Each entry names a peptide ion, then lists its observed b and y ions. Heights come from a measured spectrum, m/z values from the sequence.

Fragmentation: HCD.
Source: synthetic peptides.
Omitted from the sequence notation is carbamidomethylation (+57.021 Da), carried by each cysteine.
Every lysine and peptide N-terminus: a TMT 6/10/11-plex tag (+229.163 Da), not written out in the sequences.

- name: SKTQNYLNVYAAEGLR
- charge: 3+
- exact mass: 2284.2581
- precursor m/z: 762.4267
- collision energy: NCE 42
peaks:
Mz 175.119 Int 55 <y1>
Mz 288.203 Int 3 <y2>
Mz 317.202 Int 11 <b1>
Mz 337.734 Int 6 <b2^2>
Mz 345.224 Int 49 <y3>
Mz 388.258 Int 8 <b3^2>
Mz 452.287 Int 33 <b4^2>
Mz 474.267 Int 4 <y4>
Mz 509.308 Int 100 <b5^2>
Mz 545.304 Int 10 <y5>
Mz 590.840 Int 46 <b6^2>
Mz 616.341 Int 21 <y6>
Mz 647.382 Int 24 <b7^2>
Mz 704.403 Int 50 <b8^2>
Mz 753.938 Int 11 <b9^2>
Mz 779.405 Int 25 <y7>
Mz 878.473 Int 11 <y8>
Mz 903.566 Int 4 <b4>
Mz 992.516 Int 19 <y9>
Mz 1017.609 Int 8 <b5>
Mz 1105.600 Int 7 <y10>
Mz 1180.673 Int 3 <b6>
Mz 1268.663 Int 3 <y11>
END

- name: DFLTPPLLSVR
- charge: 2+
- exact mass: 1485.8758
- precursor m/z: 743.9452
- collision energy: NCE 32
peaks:
Mz 175.119 Int 32 <y1>
Mz 274.187 Int 3 <y2>
Mz 345.197 Int 55 <b1>
Mz 361.219 Int 5 <y3>
Mz 391.250 Int 1 <y7^2>
Mz 474.303 Int 3 <y4>
Mz 492.266 Int 37 <b2>
Mz 605.350 Int 46 <b3>
Mz 684.440 Int 6 <y6>
Mz 706.397 Int 100 <b4>
Mz 781.493 Int 91 <y7>
Mz 803.450 Int 2 <b5>
Mz 882.541 Int 45 <y8>
Mz 995.625 Int 29 <y9>
Mz 1013.587 Int 17 <b7>
Mz 1126.671 Int 10 <b8>
Mz 1142.693 Int 42 <y10>
Mz 1213.703 Int 8 <b9>
Mz 1312.771 Int 6 <b10>
END

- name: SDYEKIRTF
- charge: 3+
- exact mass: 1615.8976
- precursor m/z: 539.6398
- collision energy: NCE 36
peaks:
Mz 166.086 Int 18 <y1>
Mz 267.134 Int 13 <y2>
Mz 317.202 Int 8 <b1>
Mz 423.235 Int 8 <y3>
Mz 432.229 Int 83 <b2>
Mz 447.292 Int 17 <y5^2>
Mz 536.319 Int 10 <y4>
Mz 541.300 Int 100 <b5^2>
Mz 593.345 Int 68 <y7^2>
Mz 595.292 Int 25 <b3>
Mz 597.842 Int 34 <b6^2>
Mz 650.859 Int 7 <y8^2>
Mz 724.335 Int 22 <b4>
END

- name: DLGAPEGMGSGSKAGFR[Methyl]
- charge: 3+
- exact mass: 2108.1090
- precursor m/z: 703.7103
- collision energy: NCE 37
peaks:
Mz 189.135 Int 56 <y1>
Mz 345.197 Int 56 <b1>
Mz 393.224 Int 7 <y3>
Mz 454.779 Int 3 <y6^2>
Mz 458.281 Int 19 <b2>
Mz 464.262 Int 6 <y4>
Mz 483.290 Int 9 <y7^2>
Mz 515.303 Int 38 <b3>
Mz 526.806 Int 5 <y8^2>
Mz 555.317 Int 12 <y9^2>
Mz 586.340 Int 100 <b4>
Mz 620.837 Int 4 <y10^2>
Mz 649.348 Int 38 <y11^2>
Mz 683.393 Int 40 <b5>
Mz 713.869 Int 5 <y12^2>
Mz 762.396 Int 61 <y13^2>
Mz 797.914 Int 11 <y14^2>
Mz 812.435 Int 19 <b6>
Mz 826.425 Int 26 <y15^2>
Mz 869.457 Int 26 <b7>
Mz 882.967 Int 20 <y16^2>
Mz 887.464 Int 7 <b15^2>
Mz 960.998 Int 12 <b16^2>
Mz 1000.497 Int 5 <b8>
Mz 1109.626 Int 10 <y9>
Mz 1523.784 Int 11 <y13>
END

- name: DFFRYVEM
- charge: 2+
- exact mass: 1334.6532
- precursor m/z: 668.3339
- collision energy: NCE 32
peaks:
Mz 150.058 Int 11 <y1>
Mz 279.101 Int 8 <y2>
Mz 345.197 Int 43 <b1>
Mz 398.221 Int 46 <b4^2>
Mz 479.753 Int 23 <b5^2>
Mz 492.266 Int 24 <b2>
Mz 529.287 Int 31 <b6^2>
Mz 593.808 Int 100 <b7^2>
Mz 639.334 Int 17 <b3>
Mz 697.334 Int 5 <y5>
Mz 795.435 Int 4 <b4>
Mz 844.402 Int 11 <y6>
Mz 991.471 Int 75 <y7>
END

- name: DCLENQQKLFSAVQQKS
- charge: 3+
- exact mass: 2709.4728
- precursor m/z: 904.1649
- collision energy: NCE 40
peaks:
Mz 345.197 Int 100 <b1>
Mz 463.308 Int 49 <y2>
Mz 505.228 Int 53 <b2>
Mz 591.366 Int 26 <y3>
Mz 618.312 Int 33 <b3>
Mz 719.425 Int 31 <y4>
Mz 737.890 Int 67 <b8^2>
Mz 747.354 Int 42 <b4>
Mz 794.432 Int 29 <b9^2>
Mz 797.490 Int 7 <y10^2>
Mz 818.493 Int 18 <y5>
Mz 861.397 Int 28 <b5>
Mz 867.966 Int 19 <b10^2>
Mz 889.530 Int 25 <y6>
Mz 911.482 Int 27 <b11^2>
Mz 947.001 Int 13 <b12^2>
Mz 976.562 Int 24 <y7>
Mz 982.570 Int 9 <y13^2>
Mz 989.456 Int 27 <b6>
Mz 996.535 Int 11 <b13^2>
Mz 1117.515 Int 28 <b7>
Mz 1123.631 Int 25 <y8>
Mz 1236.715 Int 10 <y9>
END

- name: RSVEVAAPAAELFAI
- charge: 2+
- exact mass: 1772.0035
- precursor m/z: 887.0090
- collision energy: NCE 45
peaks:
Mz 132.102 Int 8 <y1>
Mz 203.139 Int 9 <y2>
Mz 386.271 Int 10 <b1>
Mz 471.782 Int 100 <b7^2>
Mz 473.303 Int 3 <b2>
Mz 520.309 Int 53 <b8^2>
Mz 555.827 Int 93 <b9^2>
Mz 572.372 Int 4 <b3>
Mz 591.346 Int 29 <b10^2>
Mz 655.867 Int 21 <b11^2>
Mz 701.414 Int 30 <b4>
Mz 800.483 Int 14 <b5>
Mz 871.520 Int 32 <b6>
Mz 942.557 Int 57 <b7>
Mz 1039.610 Int 2 <b8>
Mz 1110.647 Int 7 <b9>
Mz 1181.684 Int 6 <b10>
Mz 1310.727 Int 12 <b11>
END

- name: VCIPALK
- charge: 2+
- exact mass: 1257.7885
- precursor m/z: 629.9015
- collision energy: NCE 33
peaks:
Mz 329.239 Int 37 <b1>
Mz 376.276 Int 23 <y1>
Mz 489.269 Int 49 <b2>
Mz 489.360 Int 11 <y2>
Mz 560.397 Int 4 <y3>
Mz 602.353 Int 50 <b3>
Mz 657.450 Int 100 <y4>
Mz 699.406 Int 1 <b4>
Mz 770.534 Int 6 <y5>
Mz 883.527 Int 5 <b6>
Mz 930.564 Int 16 <y6>
END

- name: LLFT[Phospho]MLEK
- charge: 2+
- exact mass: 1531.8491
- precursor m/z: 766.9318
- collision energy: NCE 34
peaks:
Mz 343.254 Int 100 <b1>
Mz 376.276 Int 54 <y1>
Mz 456.338 Int 59 <b2>
Mz 505.318 Int 23 <y2>
Mz 603.407 Int 25 <b3>
Mz 618.402 Int 21 <y3>
Mz 749.443 Int 46 <y4>
END

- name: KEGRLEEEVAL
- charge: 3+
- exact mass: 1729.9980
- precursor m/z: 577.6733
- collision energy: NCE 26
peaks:
Mz 132.102 Int 44 <y1>
Mz 203.139 Int 59 <y2>
Mz 358.739 Int 9 <b2^2>
Mz 586.364 Int 6 <b6^2>
Mz 650.885 Int 9 <b7^2>
Mz 715.406 Int 94 <b8^2>
Mz 764.940 Int 100 <b9^2>
Mz 800.459 Int 78 <b10^2>
END

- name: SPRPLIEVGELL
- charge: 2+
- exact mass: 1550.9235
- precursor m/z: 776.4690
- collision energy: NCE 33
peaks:
Mz 132.102 Int 3 <y1>
Mz 245.186 Int 14 <y2>
Mz 317.202 Int 9 <b1>
Mz 447.292 Int 3 <b6^2>
Mz 511.813 Int 17 <b7^2>
Mz 530.318 Int 1 <y5>
Mz 561.348 Int 9 <b8^2>
Mz 570.356 Int 3 <b3>
Mz 589.858 Int 8 <b9^2>
Mz 654.380 Int 100 <b10^2>
Mz 710.922 Int 61 <b11^2>
Mz 893.577 Int 2 <b6>
Mz 1022.620 Int 4 <b7>
Mz 1121.688 Int 2 <b8>
Mz 1178.709 Int 2 <b9>
Mz 1235.736 Int 4 <y11>
Mz 1307.752 Int 8 <b10>
END

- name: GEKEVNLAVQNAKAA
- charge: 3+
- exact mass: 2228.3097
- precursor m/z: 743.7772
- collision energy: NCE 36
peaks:
Mz 161.092 Int 3 <y2>
Mz 287.192 Int 1 <b1>
Mz 416.234 Int 4 <b2>
Mz 451.771 Int 23 <b4^2>
Mz 501.305 Int 15 <b5^2>
Mz 518.350 Int 17 <y3>
Mz 558.327 Int 72 <b6^2>
Mz 589.387 Int 17 <y4>
Mz 614.869 Int 63 <b7^2>
Mz 650.387 Int 100 <b8^2>
Mz 699.922 Int 41 <b9^2>
Mz 703.430 Int 25 <y5>
Mz 763.951 Int 15 <b10^2>
Mz 820.972 Int 6 <b11^2>
Mz 831.489 Int 25 <y6>
Mz 856.491 Int 6 <b12^2>
Mz 902.535 Int 4 <b4>
Mz 930.557 Int 18 <y7>
Mz 1001.594 Int 15 <y8>
Mz 1114.678 Int 6 <y9>
Mz 1115.646 Int 7 <b6>
Mz 1228.721 Int 7 <y10>
Mz 1299.767 Int 6 <b8>
Mz 1398.836 Int 4 <b9>
END

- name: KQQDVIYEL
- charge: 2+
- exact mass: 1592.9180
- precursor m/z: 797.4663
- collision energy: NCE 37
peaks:
Mz 479.790 Int 100 <b4^2>
Mz 529.324 Int 38 <b5^2>
Mz 585.866 Int 24 <b6^2>
Mz 587.428 Int 2 <b1>
Mz 667.398 Int 6 <b7^2>
Mz 731.919 Int 4 <b8^2>
Mz 958.572 Int 8 <b4>
Mz 1057.641 Int 4 <b5>
Mz 1170.725 Int 2 <b6>
END

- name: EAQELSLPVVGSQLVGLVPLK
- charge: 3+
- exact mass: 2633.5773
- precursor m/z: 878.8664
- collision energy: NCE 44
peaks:
Mz 293.710 Int 1 <y3^2>
Mz 359.213 Int 8 <b1>
Mz 376.276 Int 44 <y1>
Mz 430.250 Int 9 <b2>
Mz 489.360 Int 10 <y2>
Mz 558.308 Int 17 <b3>
Mz 586.413 Int 100 <y3>
Mz 685.481 Int 18 <y4>
Mz 687.351 Int 43 <b4>
Mz 798.565 Int 3 <y5>
Mz 800.435 Int 30 <b5>
Mz 855.586 Int 10 <y6>
Mz 887.467 Int 60 <b6>
Mz 954.655 Int 2 <y7>
Mz 1000.551 Int 52 <b7>
Mz 1097.604 Int 3 <b8>
Mz 1196.672 Int 12 <b9>
Mz 1295.741 Int 2 <b10>
END